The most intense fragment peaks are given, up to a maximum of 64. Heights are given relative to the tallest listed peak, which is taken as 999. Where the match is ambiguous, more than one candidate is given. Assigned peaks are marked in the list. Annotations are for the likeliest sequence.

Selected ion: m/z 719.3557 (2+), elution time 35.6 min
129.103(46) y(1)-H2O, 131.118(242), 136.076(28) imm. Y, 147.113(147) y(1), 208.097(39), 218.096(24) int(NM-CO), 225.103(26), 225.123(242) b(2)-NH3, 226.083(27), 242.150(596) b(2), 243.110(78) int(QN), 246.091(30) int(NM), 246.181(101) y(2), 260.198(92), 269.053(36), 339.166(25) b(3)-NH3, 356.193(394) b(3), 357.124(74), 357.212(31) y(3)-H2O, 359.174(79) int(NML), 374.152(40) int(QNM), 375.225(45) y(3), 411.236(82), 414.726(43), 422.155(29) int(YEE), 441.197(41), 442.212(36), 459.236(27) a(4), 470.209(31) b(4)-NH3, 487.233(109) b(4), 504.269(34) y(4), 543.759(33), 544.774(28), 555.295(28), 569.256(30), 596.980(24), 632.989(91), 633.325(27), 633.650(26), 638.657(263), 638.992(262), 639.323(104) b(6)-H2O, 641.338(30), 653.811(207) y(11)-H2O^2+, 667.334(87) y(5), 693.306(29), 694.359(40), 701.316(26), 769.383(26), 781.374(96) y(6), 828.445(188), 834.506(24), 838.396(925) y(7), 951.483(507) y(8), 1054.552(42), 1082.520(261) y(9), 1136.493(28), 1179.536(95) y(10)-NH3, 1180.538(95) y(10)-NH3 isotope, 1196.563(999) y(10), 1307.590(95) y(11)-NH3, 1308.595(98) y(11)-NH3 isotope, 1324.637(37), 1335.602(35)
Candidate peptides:
  IQNMLGNYEEVK	99%
Mods: none
Chemical formula: C62H100N16O21S
Precursor error: -0.1 ppm
Source protein: AF4/FMR2 family member 1 (AFF1, P51825)
Observed mass: 1436.697 Da
Order not shown by the fragments: I1-Q2

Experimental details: The sample was sourced from Homo sapiens. The digestion used trypsin. MS2 fragmentation method: HCD.